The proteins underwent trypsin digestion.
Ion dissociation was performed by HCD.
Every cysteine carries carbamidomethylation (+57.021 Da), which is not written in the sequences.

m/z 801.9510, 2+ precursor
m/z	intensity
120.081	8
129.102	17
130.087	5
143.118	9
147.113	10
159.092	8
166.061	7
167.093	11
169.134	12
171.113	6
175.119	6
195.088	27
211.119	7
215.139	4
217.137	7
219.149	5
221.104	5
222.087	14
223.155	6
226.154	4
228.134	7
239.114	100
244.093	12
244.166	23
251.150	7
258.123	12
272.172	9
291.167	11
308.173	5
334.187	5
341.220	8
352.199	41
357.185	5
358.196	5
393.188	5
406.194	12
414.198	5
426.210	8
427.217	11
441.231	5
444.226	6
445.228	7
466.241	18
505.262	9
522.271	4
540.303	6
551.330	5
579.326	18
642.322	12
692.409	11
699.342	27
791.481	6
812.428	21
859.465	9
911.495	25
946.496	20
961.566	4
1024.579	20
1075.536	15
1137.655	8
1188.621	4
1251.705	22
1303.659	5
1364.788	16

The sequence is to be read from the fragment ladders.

A neutral mass of 1601.887 Da follows from the precursor at m/z 801.9510 with charge 2+.

y ladder (C-terminus first), start = water + proton (19.018):
y1 147.113: +128.095 = K
y3 291.167: +144.054 = tentatively G + S, order unknown
y4 406.194: +115.027 = D
y5 505.262: +99.068 = V
y6 642.322: +137.060 = H
y7 699.342: +57.020 = G
y8 812.428: +113.086 = L/I
y9 911.495: +99.067 = V
y10 1024.579: +113.084 = L/I
y11 1137.655: +113.076 = L/I
y12 1251.705: +114.050 = N
y13 1364.788: +113.083 = L/I
Delta (MH+ - last y): 238.11 = tentatively H + T, order unknown

b series, read from the N-terminus, starting from a proton (1.007):
b2 239.114: +238.107 = tentatively H + T, order unknown
b3 352.199: +113.085 = L/I
b4 466.241: +114.042 = N
b5 579.326: +113.085 = L/I
b6 692.409: +113.083 = L/I
b7 791.481: +99.072 = V

Putting the steps together: [238.107 Da]LNLLVLGHVD[144.054 Da]K. This is not a full sequence. Leu and Ile weigh the same, so both are written L.

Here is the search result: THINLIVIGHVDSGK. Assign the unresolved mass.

The gap of 238.107 is TH, calculated 238.107.
The gap of 144.054 is SG, calculated 144.053.
The peptide's calculated mass is 1601.889 Da.

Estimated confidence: high, 99%
Fragment assignments: 129.102 (y1-H2O); 130.087 (y1-NH3); 147.113 (y1); 167.093 (GH-CO internal); 195.088 (GH internal); 211.119 (a2); 221.104 (b2-H2O); 223.155 (HI-CO internal); 228.134 (IN internal); 239.114 (b2); 251.150 (HI internal); 291.167 (y3); 308.173 (IGH internal); 334.187 (b3-H2O); 341.220 (INL internal); 352.199 (b3); 406.194 (y4); 466.241 (b4); 505.262 (y5); 551.330 (a5); 579.326 (b5); 642.322 (y6); 692.409 (b6); 699.342 (y7); 791.481 (b7); 812.428 (y8); 911.495 (y9); 1024.579 (y10); 1137.655 (y11); 1251.705 (y12); 1364.788 (y13)
Probable second peptide in the scan: GIQDLESGSSAATLPR (2+, m/z 801.41): 171.113 (b2); 175.119 (y1); 272.172 (y2); 414.198 (b4); 859.465 (y9); 946.496 (y10); 1075.536 (y11); 1188.621 (y12)